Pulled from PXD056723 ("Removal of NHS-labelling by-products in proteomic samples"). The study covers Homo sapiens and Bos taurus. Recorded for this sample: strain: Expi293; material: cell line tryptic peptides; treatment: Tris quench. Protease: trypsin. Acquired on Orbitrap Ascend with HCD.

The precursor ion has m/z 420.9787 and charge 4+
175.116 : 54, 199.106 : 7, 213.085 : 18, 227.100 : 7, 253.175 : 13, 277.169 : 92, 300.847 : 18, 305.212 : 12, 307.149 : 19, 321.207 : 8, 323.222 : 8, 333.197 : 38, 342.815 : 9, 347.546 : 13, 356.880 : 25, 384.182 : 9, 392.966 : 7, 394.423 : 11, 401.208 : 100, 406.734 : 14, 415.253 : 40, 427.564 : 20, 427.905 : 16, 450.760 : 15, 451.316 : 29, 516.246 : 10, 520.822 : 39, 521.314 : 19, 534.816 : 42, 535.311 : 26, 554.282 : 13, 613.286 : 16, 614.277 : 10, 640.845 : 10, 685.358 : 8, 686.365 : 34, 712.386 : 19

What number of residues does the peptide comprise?
A total of 12 residues.

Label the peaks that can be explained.
175.116 -> y1 +R | 401.208 -> y3 +PE | 516.246 -> y4 +D | 613.286 -> y5 +P | 307.149 -> y5²⁺ | 415.253 -> b4²⁺ | 277.169 -> b4³⁺ | 450.760 -> b5²⁺ +A | 300.847 -> b5³⁺ | 333.197 -> b6³⁺ +P | 534.816 -> b7²⁺ +A | 356.880 -> b7³⁺ | 640.845 -> b9²⁺ +PD | 427.564 -> b9³⁺ | 384.182 -> y3-NH3 | 406.734 -> b4-NH3²⁺ | 199.106 -> internal PE-CO | 213.085 -> internal PD | 227.100 -> internal PE | 305.212 -> whole tag

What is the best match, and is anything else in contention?
[TMTpro]-RRPDAPAPDPER
Conf.: 0.99
Other contenders: none close

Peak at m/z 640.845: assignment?
Assignment for m/z 640.845: b9²⁺, i.e. the first 9 residues (RRPDAPAPD), charge 2+.

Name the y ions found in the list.
y1, y3, y4 and y5.